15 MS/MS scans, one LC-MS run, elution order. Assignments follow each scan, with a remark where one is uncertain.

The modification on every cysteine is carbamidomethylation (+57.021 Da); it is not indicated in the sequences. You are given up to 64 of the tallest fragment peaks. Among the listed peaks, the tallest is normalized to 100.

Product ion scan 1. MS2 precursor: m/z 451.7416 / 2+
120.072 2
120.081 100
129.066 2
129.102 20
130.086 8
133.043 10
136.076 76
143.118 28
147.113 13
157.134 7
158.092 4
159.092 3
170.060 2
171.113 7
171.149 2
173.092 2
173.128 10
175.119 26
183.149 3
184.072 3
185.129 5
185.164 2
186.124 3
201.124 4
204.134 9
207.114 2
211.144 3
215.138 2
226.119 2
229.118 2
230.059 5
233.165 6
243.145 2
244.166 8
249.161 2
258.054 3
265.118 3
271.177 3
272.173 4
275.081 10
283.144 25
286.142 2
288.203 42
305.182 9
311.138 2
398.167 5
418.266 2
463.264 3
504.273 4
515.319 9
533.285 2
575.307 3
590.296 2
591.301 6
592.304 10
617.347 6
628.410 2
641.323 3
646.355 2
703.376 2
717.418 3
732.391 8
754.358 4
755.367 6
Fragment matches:
y(1) +K: 147.11
y(2) +G: 204.13
y(3) +T: 305.18
y(4) +L: 418.27
y(5) +P: 515.32
b(2) +CN: 275.08
y(1)-H2O: 129.10
y(1)-NH3: 130.09
y(2)-H2O: 186.12
y(4)-NH3++: 201.12
y(5)-H2O++: 249.16
b(2)-NH3: 258.05
a(1): 133.04
Best candidate: CNLPLTGK - 90%
Error: -0.5 ppm
Matched intensity: 18%
Cleavages seen: 6 of 7
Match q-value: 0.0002
Protein match: Succinyl-CoA:3-ketoacid-coenzyme A transferase (OXCT1, Q5F3M8)
Organism: Gallus gallus
Neutral mass: 901.469 Da

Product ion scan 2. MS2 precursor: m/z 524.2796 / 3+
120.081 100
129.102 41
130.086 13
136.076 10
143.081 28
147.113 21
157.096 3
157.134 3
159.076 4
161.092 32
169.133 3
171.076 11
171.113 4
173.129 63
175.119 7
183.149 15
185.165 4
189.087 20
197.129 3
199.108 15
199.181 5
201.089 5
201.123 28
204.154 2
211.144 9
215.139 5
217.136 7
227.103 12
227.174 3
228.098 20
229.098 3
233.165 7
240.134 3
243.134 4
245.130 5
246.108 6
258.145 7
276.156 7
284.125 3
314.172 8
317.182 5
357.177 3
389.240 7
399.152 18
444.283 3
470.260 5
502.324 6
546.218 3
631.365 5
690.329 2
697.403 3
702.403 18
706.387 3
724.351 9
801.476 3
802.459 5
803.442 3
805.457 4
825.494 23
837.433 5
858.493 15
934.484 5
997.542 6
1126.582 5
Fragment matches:
y(1) +K: 147.11
y(4) +PSL: 444.28
y(7) +PQR: 825.49
y(9) +GD: 997.54
y(10) +E: 1126.58
b(2) +SL: 201.12
y(1)-H2O: 129.10
y(1)-NH3: 130.09
a(2): 173.13
int(PEG): 284.13
int(PEGD): 399.15
imm F: 120.08
Best candidate: SLFPEGDPQRPSLK - 90%
Error: +1.2 ppm
Matched intensity: 45%
Cleavages seen: 6 of 13
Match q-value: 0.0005
Protein match: Unconventional myosin-Ia (MYO1A, P47807)
Organism: Gallus gallus
Neutral mass: 1569.817 Da

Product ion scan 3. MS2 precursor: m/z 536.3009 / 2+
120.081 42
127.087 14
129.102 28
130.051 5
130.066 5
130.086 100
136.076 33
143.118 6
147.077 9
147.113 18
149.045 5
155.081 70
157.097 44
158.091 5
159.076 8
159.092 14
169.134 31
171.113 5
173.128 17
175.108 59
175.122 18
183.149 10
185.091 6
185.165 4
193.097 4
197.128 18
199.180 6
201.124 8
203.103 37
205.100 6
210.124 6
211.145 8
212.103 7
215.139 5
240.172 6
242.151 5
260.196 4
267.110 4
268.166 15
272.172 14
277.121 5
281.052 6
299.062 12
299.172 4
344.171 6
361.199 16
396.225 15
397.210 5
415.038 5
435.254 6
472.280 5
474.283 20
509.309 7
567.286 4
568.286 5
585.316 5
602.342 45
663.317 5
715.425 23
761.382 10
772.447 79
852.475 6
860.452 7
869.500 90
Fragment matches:
y(2) +WR: 361.20
y(3) +I: 474.28
y(4) +Q: 602.34
y(5) +I: 715.43
y(6) +G: 772.45
y(7) +P: 869.50
y(7)++: 435.25
b(2) +TT: 203.10
y(1)-NH3: 158.09
y(2)-NH3: 344.17
y(4)-NH3: 585.32
y(7)-NH3: 852.48
b(2)-H2O: 185.09
a(2): 175.11
int(PGI): 268.17
int(GIQ): 299.17
int(PGIQ): 396.23
int(PGIQI): 509.31
imm W: 159.09
Best candidate: TTPGIQIWR - 99%
Error: -0.0 ppm
Matched intensity: 42%
Cleavages seen: 6 of 8
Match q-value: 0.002
Protein match: Villin-1 (VIL1, P02640)
Organism: Gallus gallus
Neutral mass: 1070.587 Da

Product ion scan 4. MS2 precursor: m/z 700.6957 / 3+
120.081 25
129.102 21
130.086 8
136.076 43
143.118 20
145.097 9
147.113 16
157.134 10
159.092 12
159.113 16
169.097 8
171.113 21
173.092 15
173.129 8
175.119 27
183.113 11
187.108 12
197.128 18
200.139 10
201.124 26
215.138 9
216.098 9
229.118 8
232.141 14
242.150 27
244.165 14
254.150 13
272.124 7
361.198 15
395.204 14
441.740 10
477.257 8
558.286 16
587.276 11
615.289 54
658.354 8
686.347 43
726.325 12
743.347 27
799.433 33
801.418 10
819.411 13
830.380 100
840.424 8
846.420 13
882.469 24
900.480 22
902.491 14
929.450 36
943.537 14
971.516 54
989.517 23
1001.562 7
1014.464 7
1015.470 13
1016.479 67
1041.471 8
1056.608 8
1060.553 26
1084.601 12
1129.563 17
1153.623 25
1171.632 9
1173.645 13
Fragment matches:
y(1) +R: 175.12
y(2) +G: 232.14
y(3) +Y: 395.20
y(5) +GY: 615.29
y(6) +Q: 743.35
y(7) +S: 830.38
y(8) +V: 929.45
y(9) +S: 1016.48
y(10) +L: 1129.56
b(5): 587.28
b(6) +V: 686.35
b(7) +L: 799.43
b(8) +T: 900.48
b(9) +A: 971.52
b(10) +L: 1084.60
b(11) +S: 1171.63
y(6)-NH3: 726.33
b(2)-NH3++: 120.08
b(8)-H2O: 882.47
b(8)-H2O++: 441.74
b(9)-H2O++: 477.26
b(11)-H2O: 1153.62
a(6): 658.35
a(10): 1056.61
int(TA-CO): 145.10
int(SV-CO): 159.11
int(SV-H2O): 169.10
int(TA): 173.09
int(LS-CO): 173.13
int(LS-H2O): 183.11
int(SV): 187.11
int(LT-H2O): 197.13
int(LS): 201.12
int(LT): 215.14
int(SQ): 216.10
imm Y: 136.08
Best candidate: VRDESVLTALSVSQGYYGR - 99%
Error: +0.3 ppm
Matched intensity: 69%
Cleavages seen: 13 of 18
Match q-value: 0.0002
Protein match: Unconventional myosin-Ia (MYO1A, P47807)
Organism: Gallus gallus
Neutral mass: 2099.065 Da

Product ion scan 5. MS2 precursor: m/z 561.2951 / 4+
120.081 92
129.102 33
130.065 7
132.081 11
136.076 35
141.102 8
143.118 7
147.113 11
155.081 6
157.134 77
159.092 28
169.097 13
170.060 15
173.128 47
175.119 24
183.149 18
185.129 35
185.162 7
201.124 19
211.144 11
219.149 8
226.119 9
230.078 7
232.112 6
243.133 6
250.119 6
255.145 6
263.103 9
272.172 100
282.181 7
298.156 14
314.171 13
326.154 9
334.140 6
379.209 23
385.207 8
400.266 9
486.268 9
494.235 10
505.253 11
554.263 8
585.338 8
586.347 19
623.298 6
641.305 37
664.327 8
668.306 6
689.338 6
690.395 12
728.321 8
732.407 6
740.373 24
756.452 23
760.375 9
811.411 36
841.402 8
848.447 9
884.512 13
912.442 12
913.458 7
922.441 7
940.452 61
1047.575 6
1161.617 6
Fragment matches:
y(1) +R: 175.12
y(2) +P: 272.17
y(3) +K: 400.27
y(4) +W: 586.35
y(6) +GI: 756.45
y(7) +Q: 884.51
y(8) +Y: 1047.58
y(9) +N: 1161.62
b(4)++: 255.15
b(2)-NH3: 298.16
b(5)-NH3: 623.30
int(PPM): 326.15
int(PPMID): 554.26
int(PPMIDN): 668.31
imm Y: 136.08
imm W: 159.09
Best candidate: WKPPMIDNVNYQGIWKPR - 99%
Error: -0.2 ppm
Matched intensity: 28%
Cleavages seen: 9 of 17
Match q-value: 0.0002
Neutral mass: 2241.151 Da

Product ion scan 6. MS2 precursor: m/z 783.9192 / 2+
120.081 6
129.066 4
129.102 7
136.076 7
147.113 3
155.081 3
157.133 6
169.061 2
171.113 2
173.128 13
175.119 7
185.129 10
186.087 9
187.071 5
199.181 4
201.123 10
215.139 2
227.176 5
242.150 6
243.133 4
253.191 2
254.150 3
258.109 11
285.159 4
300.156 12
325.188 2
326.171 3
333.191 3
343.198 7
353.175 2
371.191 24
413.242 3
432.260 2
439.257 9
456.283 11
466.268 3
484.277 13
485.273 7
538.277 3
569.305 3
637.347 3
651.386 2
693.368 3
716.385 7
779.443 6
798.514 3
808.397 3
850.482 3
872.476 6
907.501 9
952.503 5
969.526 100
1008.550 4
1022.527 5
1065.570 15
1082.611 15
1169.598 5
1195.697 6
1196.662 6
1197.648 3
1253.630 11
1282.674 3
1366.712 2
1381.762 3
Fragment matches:
y(1) +R: 175.12
y(5): 651.39
y(7) +GA: 779.44
y(8) +A: 850.48
y(9) +G: 907.50
y(10) +T: 1008.55
y(11) +G: 1065.57
y(13) +GM: 1253.63
y(14) +I: 1366.71
b(2) +SI: 201.12
a(2): 173.13
imm Y: 136.08
Best candidate: SIIGMGTGAGAYVLTR - 99%
Error: +0.2 ppm
Matched intensity: 19%
Cleavages seen: 9 of 15
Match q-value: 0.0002
Protein match: N-myc downstream regulated 1 (NDRG1, A0A8V0YC02)
Organism: Gallus gallus
Neutral mass: 1565.824 Da
Looks chimeric with: IAGELLPGVFHVSAR, charge 2, m/z 783.44; its peaks: b(2) 185.13, b(3) 242.15, y(3) 333.19, b(4) 371.19, y(4) 432.26, b(5) 484.28, y(6) 716.39, y(8) 872.48, y(9) 969.53, y(10) 1082.61, y(11) 1195.70, y(13) 1381.76

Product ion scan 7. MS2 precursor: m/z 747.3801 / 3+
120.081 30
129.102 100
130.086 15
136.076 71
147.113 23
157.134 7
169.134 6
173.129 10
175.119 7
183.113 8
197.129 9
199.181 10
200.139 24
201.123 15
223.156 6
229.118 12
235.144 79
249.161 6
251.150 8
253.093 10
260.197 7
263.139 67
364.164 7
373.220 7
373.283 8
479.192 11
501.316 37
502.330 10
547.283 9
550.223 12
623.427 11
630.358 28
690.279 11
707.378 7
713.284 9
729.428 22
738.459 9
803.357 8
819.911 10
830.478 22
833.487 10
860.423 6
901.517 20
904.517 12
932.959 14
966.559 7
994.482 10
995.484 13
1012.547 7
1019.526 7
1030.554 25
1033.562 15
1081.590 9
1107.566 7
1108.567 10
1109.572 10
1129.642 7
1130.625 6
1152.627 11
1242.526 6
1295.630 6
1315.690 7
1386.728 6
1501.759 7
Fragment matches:
y(1) +K: 147.11
y(2) +L: 260.20
y(3) +L: 373.28
y(5) +HL: 623.43
y(6) +D: 738.46
y(8) +DI: 966.56
y(9) +D: 1081.59
y(10) +A: 1152.63
y(11) +Y: 1315.69
y(12) +A: 1386.73
y(13) +D: 1501.76
y(14)++ +H: 819.91
y(16)++ +PE: 932.96
b(2) +VY: 263.14
y(1)-H2O: 129.10
y(1)-NH3: 130.09
a(2): 235.14
int(PEH): 364.16
int(PEHD): 479.19
int(PEHDA): 550.22
imm Y: 136.08
Best candidate: VYIPEHDAYADDIDHLLLK - 99%
Error: +1.1 ppm
Matched intensity: 49%
Cleavages seen: 14 of 18
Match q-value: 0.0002
Protein match: Arylamine N-acetyltransferase, pineal gland isozyme NAT-3 (P13914)
Organism: Gallus gallus
Neutral mass: 2239.118 Da

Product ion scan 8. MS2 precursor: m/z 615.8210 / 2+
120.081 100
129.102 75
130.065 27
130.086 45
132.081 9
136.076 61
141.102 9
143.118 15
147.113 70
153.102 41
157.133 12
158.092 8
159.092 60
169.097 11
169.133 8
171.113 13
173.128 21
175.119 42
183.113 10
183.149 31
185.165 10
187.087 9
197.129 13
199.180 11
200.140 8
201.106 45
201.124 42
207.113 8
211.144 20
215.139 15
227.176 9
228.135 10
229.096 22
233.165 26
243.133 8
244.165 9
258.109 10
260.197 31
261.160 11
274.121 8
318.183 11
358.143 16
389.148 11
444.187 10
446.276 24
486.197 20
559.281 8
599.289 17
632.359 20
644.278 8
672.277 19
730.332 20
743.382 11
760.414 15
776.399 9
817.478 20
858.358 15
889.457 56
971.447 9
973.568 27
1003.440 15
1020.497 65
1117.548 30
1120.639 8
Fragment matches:
y(1) +K: 147.11
y(2) +L: 260.20
y(3) +W: 446.28
y(4) +W: 632.36
y(5) +Q: 760.41
y(6) +E: 889.46
y(7) +M: 1020.50
y(8) +P: 1117.55
y(8)++: 559.28
b(2) +IP: 211.14
b(5) +MEQ: 599.29
b(7) +WW: 971.45
y(1)-H2O: 129.10
y(1)-NH3: 130.09
y(5)-NH3: 743.38
a(2): 183.15
int(PME): 358.14
int(MEQ): 389.15
int(EQW): 444.19
int(PMEQW): 672.28
int(PMEQWW): 858.36
imm W: 159.09
Best candidate: IPMEQWWLK - 99%
Error: +0.6 ppm
Matched intensity: 45%
Cleavages seen: 8 of 8
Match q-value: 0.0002
Protein match: ATP-dependent 6-phosphofructokinase (PFKP, A0A8V0XHN0)
Organism: Gallus gallus
Neutral mass: 1229.627 Da

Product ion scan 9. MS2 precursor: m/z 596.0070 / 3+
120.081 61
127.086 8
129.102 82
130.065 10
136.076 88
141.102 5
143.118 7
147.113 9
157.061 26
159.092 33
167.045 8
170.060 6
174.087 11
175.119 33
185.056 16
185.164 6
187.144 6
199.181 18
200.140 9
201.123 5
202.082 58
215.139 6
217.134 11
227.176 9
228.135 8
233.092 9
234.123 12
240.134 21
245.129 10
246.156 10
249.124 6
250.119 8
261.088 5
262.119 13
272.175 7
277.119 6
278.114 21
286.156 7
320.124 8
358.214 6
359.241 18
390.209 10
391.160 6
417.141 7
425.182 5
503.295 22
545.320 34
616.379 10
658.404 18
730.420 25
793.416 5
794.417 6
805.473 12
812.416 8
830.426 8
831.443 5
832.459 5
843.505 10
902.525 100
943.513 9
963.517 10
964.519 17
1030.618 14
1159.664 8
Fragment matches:
y(1) +R: 175.12
y(3) +TN: 390.21
y(4) +L: 503.30
y(5) +I: 616.38
y(6) +N: 730.42
y(7) +I: 843.51
b(8): 830.43
b(9) +I: 943.51
b(8)-H2O: 812.42
Best candidate: TKGVDEVTIINILTNR - 90%
Error: -0.2 ppm
Matched intensity: 13%
Cleavages seen: 7 of 15
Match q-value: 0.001
Protein match: Annexin A2 (ANXA2, P17785)
Organism: Gallus gallus
Neutral mass: 1784.999 Da

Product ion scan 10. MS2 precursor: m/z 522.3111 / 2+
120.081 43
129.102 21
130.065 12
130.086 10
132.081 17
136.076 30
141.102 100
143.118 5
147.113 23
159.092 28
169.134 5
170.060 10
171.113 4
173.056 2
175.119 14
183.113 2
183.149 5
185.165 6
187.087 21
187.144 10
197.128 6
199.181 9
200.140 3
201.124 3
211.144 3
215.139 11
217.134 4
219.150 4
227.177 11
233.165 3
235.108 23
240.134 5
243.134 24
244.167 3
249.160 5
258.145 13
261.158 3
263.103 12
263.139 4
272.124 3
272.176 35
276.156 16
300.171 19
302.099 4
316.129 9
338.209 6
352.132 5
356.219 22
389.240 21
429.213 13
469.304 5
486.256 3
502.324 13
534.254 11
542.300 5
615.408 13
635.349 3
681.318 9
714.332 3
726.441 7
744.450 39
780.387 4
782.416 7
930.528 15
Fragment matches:
y(1) +K: 147.11
y(2) +E: 276.16
y(3) +L: 389.24
y(4) +L: 502.32
y(5) +L: 615.41
y(6) +E: 744.45
y(7) +W: 930.53
b(2) +LW: 300.17
b(3) +E: 429.21
b(4) +L: 542.30
y(1)-H2O: 129.10
y(1)-NH3: 130.09
y(2)-H2O: 258.15
y(6)-H2O: 726.44
a(2): 272.18
int(ELL-H2O): 338.21
int(ELL): 356.22
int(ELLL): 469.30
imm W: 159.09
Best candidate: LWELLLEK - 99%
Error: +1.3 ppm
Matched intensity: 40%
Cleavages seen: 7 of 7
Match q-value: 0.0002
Protein match: Spectrin alpha chain, non-erythrocytic 1 (SPTAN1, P07751)
Organism: Gallus gallus
Neutral mass: 1042.608 Da

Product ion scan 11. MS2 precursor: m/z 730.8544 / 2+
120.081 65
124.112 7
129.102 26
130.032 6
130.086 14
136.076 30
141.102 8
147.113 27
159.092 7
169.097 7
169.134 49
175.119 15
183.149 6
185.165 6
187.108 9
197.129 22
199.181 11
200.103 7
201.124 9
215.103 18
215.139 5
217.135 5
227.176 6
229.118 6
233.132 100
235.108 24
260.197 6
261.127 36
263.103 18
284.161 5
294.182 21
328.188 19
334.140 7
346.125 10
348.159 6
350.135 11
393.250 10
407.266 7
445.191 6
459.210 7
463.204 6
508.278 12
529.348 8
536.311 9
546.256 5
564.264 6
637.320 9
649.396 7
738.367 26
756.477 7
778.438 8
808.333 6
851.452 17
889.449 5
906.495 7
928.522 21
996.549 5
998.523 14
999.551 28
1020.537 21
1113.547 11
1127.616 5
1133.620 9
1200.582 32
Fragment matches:
y(1) +K: 147.11
y(2) +F: 294.18
y(3) +V: 393.25
y(4) +D: 508.28
y(5) +E: 637.32
y(6) +T: 738.37
y(7) +L: 851.45
y(8) +F: 998.52
y(9) +D: 1113.55
y(10) +S: 1200.58
b(2) +M(ox)L: 261.13
b(3) +S: 348.16
y(1)-H2O: 129.10
y(1)-NH3: 130.09
b(2)-CH4SO: 197.13
b(3)-CH4SO: 284.16
b(5)-CH4SO: 546.26
a(2): 233.13
int(LS): 201.12
int(LT): 215.14
int(DF-CO): 235.11
int(DF): 263.10
int(TED): 346.13
int(SDF): 350.14
int(TEDV): 445.19
int(LTED): 459.21
imm F: 120.08
Best candidate: M(ox)LSDFLTEDVFK - 99%
Error: +2.6 ppm
Matched intensity: 58%
Cleavages seen: 10 of 11
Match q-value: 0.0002
Neutral mass: 1459.694 Da
Looks chimeric with: VDLLNQEIEFLK, charge 2, m/z 730.90; its peaks: b(2) 215.10, y(2) 260.20, b(3) 328.19, y(3) 407.27, y(4) 536.31, y(5) 649.40, y(6) 778.44, y(7) 906.50, y(8) 1020.54, y(9) 1133.62

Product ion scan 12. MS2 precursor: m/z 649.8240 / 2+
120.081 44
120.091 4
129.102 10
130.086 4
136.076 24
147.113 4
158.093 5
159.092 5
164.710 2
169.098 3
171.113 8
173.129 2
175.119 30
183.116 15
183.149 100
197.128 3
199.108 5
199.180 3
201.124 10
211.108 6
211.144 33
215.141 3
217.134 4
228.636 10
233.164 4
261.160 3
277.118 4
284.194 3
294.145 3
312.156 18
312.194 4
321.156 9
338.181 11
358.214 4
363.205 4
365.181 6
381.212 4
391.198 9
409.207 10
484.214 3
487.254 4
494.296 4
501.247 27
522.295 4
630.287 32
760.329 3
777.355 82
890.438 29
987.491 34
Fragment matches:
y(1) +R: 175.12
y(2) +Y: 338.18
y(3) +Y: 501.25
y(4) +E: 630.29
y(5) +F: 777.36
y(6) +L: 890.44
y(7) +P: 987.49
b(2) +(pyro)-QV: 211.11
b(3) +T: 312.16
b(4) +P: 409.21
b(5) +L: 522.30
y(1)-NH3: 158.09
y(2)-NH3: 321.16
y(3)-NH3: 484.21
y(5)-NH3: 760.33
b(3)-H2O: 294.15
b(4)-H2O: 391.20
a(4): 381.21
a(5): 494.30
int(TP-CO): 171.11
int(VT-CO): 173.13
int(PL-CO): 183.15
int(TP): 199.11
int(VT): 201.12
int(PL): 211.14
int(LF-CO): 233.16
int(LF): 261.16
int(FE): 277.12
int(PLF): 358.21
int(PLFE): 487.25
imm F: 120.08
imm Y: 136.08
Best candidate: (pyro)-QVTPLFEYYR - 99%
Error: -0.6 ppm
Matched intensity: 87%
Cleavages seen: 8 of 9
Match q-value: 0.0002
Neutral mass: 1297.633 Da

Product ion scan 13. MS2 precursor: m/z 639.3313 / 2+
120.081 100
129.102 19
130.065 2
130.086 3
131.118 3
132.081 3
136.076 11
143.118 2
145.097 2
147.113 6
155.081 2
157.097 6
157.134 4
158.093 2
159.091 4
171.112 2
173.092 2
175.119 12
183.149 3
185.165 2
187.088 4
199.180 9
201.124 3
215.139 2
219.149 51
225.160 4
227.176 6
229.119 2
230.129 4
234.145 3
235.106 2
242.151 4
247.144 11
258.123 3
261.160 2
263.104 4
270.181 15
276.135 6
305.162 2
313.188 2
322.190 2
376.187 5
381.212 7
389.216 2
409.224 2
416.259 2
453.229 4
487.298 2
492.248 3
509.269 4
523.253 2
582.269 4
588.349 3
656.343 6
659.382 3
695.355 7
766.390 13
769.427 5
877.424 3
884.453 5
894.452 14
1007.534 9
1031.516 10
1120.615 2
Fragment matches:
y(1) +K: 147.11
y(2) +S: 234.15
y(3) +F: 381.21
y(4) +Q: 509.27
y(5) +F: 656.34
y(6) +I: 769.43
y(7) +D: 884.45
y(8) +F: 1031.52
b(2) +FV: 247.14
y(1)-H2O: 129.10
y(1)-NH3: 130.09
y(4)-NH3: 492.25
a(2): 219.15
int(DI-CO): 201.12
int(DI): 229.12
int(FS): 235.11
int(IF): 261.16
int(FD): 263.10
int(FQ): 276.14
int(FDI): 376.19
int(IFQ): 389.22
int(FDIF): 523.25
imm F: 120.08
Best candidate: FVFDIFQFSK - 99%
Error: -0.9 ppm
Matched intensity: 58%
Cleavages seen: 8 of 9
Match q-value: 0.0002
Protein match: UDP-N-acetylhexosamine pyrophosphorylase (UAP1, A0A8V0YK04)
Organism: Gallus gallus
Neutral mass: 1276.648 Da
Looks chimeric with: GVILQALEMFR, charge 2, m/z 638.86; its peaks: b(2) 157.10, y(1) 175.12, b(3) 270.18, y(2) 322.19, y(3) 453.23, y(4) 582.27, y(5) 695.36, y(6) 766.39, y(7) 894.45, y(8) 1007.53, y(9) 1120.62

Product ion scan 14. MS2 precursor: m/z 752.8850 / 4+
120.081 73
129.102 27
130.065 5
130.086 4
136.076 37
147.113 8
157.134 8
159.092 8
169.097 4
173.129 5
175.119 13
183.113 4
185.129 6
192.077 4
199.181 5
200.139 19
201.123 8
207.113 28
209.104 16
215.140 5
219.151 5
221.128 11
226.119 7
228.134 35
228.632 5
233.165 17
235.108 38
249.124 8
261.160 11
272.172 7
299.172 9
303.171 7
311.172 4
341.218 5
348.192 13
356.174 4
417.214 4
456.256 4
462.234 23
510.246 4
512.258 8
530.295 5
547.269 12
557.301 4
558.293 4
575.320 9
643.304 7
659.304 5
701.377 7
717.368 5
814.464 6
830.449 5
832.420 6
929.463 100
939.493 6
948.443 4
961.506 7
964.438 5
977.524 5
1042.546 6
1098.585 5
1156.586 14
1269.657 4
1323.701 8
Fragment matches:
y(1) +R: 175.12
y(2) +P: 272.17
y(5) +AGM(ox): 547.27
y(7) +GL: 717.37
y(8) +L: 830.45
y(9) +F: 977.52
b(2) +AH: 209.10
b(3) +F: 356.17
b(5) +GV: 512.26
b(6) +M: 643.30
b(9) +FTG: 948.44
int(GLAG): 299.17
int(FPQH): 510.25
imm F: 120.08
Best candidate: AHFGVMFTGVNLTFFPQHFLGLAGM(ox)PR - 55% / AHFGVM(ox)FTGVNLTFFPQHFLGLAGMPR - 35%
Neutral mass: 3007.511 Da

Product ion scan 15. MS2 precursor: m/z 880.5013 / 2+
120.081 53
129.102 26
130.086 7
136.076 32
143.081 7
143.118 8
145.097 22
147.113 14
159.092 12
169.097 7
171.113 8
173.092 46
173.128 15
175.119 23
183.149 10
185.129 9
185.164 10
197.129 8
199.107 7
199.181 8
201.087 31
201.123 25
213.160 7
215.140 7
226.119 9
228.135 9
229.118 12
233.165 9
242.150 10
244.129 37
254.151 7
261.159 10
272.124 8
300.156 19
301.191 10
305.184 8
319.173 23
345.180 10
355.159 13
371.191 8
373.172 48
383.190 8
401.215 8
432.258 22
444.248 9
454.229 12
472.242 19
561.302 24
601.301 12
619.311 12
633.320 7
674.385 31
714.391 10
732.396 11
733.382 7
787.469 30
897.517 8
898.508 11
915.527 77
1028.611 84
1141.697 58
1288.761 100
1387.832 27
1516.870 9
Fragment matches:
y(1) +R: 175.12
y(3) +GS: 319.17
y(4) +I: 432.26
y(5) +E: 561.30
y(6) +I: 674.39
y(7) +I: 787.47
y(8) +Q: 915.53
y(9) +I: 1028.61
y(10) +L: 1141.70
y(11) +F: 1288.76
y(12) +V: 1387.83
y(13) +E: 1516.87
b(2) +TA: 173.09
b(3) +A: 244.13
b(4) +E: 373.17
b(5) +V: 472.24
b(6) +F: 619.31
b(7) +L: 732.40
y(8)-H2O: 897.52
y(8)-NH3: 898.51
b(3)-H2O: 226.12
b(4)-H2O: 355.16
b(5)-H2O: 454.23
b(6)-H2O: 601.30
a(2): 145.10
a(4): 345.18
a(5): 444.25
int(AA): 143.08
int(IG-CO): 143.12
int(IG): 171.11
int(AE): 201.09
int(EV-CO): 201.12
int(EV): 229.12
int(FL-CO): 233.17
int(IQ): 242.15
int(FL): 261.16
int(AAE): 272.12
int(AEV): 300.16
int(AAEV): 371.19
imm F: 120.08
Best candidate: TAAEVFLIQIIEIGSR - 99%
Error: +0.0 ppm
Matched intensity: 80%
Cleavages seen: 13 of 15
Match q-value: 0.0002
Protein match: Chloride channel accessory 2 (CLCA2, A0A8V0ZUE2)
Organism: Gallus gallus
Neutral mass: 1758.988 Da

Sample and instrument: Origin (species): Gallus gallus. The study asks how gut bacteria of laying hens use myo-inositol, using anaerobic enrichment cultures from ileal and caecal digesta of three hens grown in minimal medium without myo-inositol, with unlabelled myo-inositol or with 13C-labelled myo-inositol. Cultures were sampled over a 36 h time course for metaproteomics with protein stable-isotope probing and 13C-NMR metabolomics. Sample details: material: enrichment culture cell pellet from caecal digesta; treatment: 13C-labelled myo-inositol, 1 mM; dose: 1 mM; time: 8 hour incubation; medium: anaerobic minimal medium, 39 °C. The proteins underwent trypsin digestion. Fragmentation by HCD; spectra measured on Q Exactive HF.